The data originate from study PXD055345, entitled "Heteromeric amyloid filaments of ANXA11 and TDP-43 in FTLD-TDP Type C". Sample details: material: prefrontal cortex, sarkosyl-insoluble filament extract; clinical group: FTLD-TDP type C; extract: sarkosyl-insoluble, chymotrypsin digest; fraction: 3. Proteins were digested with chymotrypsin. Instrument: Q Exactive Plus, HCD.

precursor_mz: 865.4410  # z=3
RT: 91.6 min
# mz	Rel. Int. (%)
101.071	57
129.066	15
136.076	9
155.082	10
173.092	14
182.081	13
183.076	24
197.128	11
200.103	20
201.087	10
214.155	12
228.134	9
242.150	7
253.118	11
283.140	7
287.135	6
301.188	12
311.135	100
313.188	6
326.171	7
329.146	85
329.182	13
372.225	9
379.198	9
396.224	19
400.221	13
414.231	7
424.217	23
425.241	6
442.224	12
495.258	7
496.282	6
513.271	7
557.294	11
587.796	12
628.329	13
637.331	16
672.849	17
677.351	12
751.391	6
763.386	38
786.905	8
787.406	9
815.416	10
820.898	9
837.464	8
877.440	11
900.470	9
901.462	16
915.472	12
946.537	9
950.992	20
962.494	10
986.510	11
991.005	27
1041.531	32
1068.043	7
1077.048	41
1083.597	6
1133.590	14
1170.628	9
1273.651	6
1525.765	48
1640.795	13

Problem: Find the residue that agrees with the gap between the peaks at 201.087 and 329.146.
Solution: The step is 128.059; glutamine (Q) has residue mass 128.059 and matches it.

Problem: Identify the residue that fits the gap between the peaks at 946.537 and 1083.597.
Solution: Observed difference: 137.060. Matching residue: histidine (H). Residue mass: 137.059.

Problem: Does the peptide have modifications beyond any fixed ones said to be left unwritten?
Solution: None.

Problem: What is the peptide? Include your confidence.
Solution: EAQIATGGIIDPEESHRLPVEVAY, probability 99%

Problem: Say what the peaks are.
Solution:
101.071 Imm-Q
136.076 Imm-Y
173.092 a2
182.081 y1
183.076 b2-H2O
197.128 PV internal
200.103 AQ internal
201.087 b2
214.155 QI-CO internal
228.134 GGI internal
242.150 QI internal
253.118 y2
287.135 ATGG internal
311.135 b3-H2O
313.188 AQI internal
326.171 IDP internal
329.146 b3
329.182 TGGI internal
424.217 b4-H2O
425.241 PVEV internal
495.258 b5-H2O
513.271 b5
677.351 y6
763.386 y13++
820.898 y14++
877.440 y15++
946.537 y8
962.494 y17++
991.005 y18++
1041.531 y19++
1068.043 y20-H2O++
1077.048 y20++
1083.597 y9
1133.590 y21++
1170.628 y10
1525.765 y13
1640.795 y14

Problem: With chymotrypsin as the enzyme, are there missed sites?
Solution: No, none.

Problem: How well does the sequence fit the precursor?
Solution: Computed m/z 865.4414, giving -0.5 ppm error.

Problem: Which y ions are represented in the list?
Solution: y1, y2, y6, y8, y9, y10, y13, y14, y15, y17, y18, y19, y20 and y21.

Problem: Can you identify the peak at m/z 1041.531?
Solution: The m/z 1041.531 peak is y19++, meaning the last 19 residues (TGGIIDPEESHRLPVEVAY), charge 2+.